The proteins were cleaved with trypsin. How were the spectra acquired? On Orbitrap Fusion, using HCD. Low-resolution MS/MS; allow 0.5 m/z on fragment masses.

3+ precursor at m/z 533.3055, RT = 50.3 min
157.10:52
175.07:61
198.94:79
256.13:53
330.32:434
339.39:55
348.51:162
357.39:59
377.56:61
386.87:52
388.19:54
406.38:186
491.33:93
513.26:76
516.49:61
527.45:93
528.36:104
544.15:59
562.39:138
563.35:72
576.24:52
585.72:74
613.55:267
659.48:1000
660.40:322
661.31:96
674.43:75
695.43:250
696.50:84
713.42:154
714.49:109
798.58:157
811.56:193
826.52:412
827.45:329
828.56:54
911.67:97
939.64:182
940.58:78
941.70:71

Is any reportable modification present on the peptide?
No, none.

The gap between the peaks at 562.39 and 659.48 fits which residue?
The spacing comes out at 97.09. That corresponds to proline (P), residue mass 97.05.

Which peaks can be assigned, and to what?
* 175.07 = y1 +R
* 491.33 = y4 +SQT
* 562.39 = y5 +A
* 659.48 = y6 +P
* 330.32 = y6(2+)
* 386.87 = y7(2+) +L
* 513.26 = b4
* 713.42 = b6 +LS
* 357.39 = b6(2+)
* 826.52 = b7 +L
* 939.64 = b8 +L
* 157.10 = y1-18
* 695.43 = b6-18
* 798.58 = a7
* 911.67 = a8
* 527.45 = prec-18(3+)
* 660.40 = y6 13C
* 696.50 = b6-18 13C
* 940.58 = b8 13C

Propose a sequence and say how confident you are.
1. RLENLSLLPASQTR | confident, 99%

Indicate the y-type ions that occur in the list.
y1, y4, y5, y6 and y7.

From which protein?
Septum site-determining protein MinD (minD, A0A1S1P9K6), residues 79 to 92.

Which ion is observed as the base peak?
m/z 659.48 is y6: the last 6 residues (PASQTR), charge 1+.